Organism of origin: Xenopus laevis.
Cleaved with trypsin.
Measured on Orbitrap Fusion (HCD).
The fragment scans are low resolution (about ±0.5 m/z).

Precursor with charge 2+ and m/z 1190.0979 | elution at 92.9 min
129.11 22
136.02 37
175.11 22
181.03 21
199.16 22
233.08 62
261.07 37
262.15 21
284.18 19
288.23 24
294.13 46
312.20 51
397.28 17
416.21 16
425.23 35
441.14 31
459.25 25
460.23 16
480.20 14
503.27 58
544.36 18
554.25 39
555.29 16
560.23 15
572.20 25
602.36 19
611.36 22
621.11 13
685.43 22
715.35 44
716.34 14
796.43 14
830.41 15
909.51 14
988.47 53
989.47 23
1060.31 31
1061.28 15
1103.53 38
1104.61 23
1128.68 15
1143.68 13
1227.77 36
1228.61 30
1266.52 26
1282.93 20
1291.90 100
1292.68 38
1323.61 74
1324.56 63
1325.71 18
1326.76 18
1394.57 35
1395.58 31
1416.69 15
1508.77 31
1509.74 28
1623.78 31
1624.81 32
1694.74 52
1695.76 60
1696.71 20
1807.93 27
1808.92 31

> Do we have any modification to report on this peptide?
Yep: oxidation on M1.

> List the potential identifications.
1) M(ox)LPTIIADNAGYDSADLVSQLR | confident, 99%

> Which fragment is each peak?
175.11 -> y1, 288.23 -> y2, 416.21 -> y3, 503.27 -> y4, 602.36 -> y5, 715.35 -> y6, 830.41 -> y7, 988.47 -> y9, 1103.53 -> y10, 1266.52 -> y11, 1323.61 -> y12, 1394.57 -> y13, 1508.77 -> y14, 1623.78 -> y15, 1694.74 -> y16, 1807.93 -> y17, 1060.31 -> y20++, 261.07 -> b2, 459.25 -> b4, 572.20 -> b5, 685.43 -> b6, 441.14 -> b4-H2O, 554.25 -> b5-H2O, 233.08 -> a2, 136.02 -> immonium Y, 555.29 -> b5-H2O 13C, 716.34 -> y6 13C, 989.47 -> y9 13C, 1104.61 -> y10 13C, 1324.56 -> y12 13C, 1395.58 -> y13 13C, 1509.74 -> y14 13C, 1624.81 -> y15 13C, 1695.76 -> y16 13C, 1808.92 -> y17 13C

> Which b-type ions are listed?
b2, b4, b5 and b6.

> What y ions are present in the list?
y1, y2, y3, y4, y5, y6, y7, y9, y10, y11, y12, y13, y14, y15, y16, y17 and y20.

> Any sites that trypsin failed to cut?
The peptide contains none.

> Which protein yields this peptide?
T-complex protein 1 subunit beta (cct2.S, Q8AVB7), residues 445 to 466 (not unique: other genes encoding it, 1).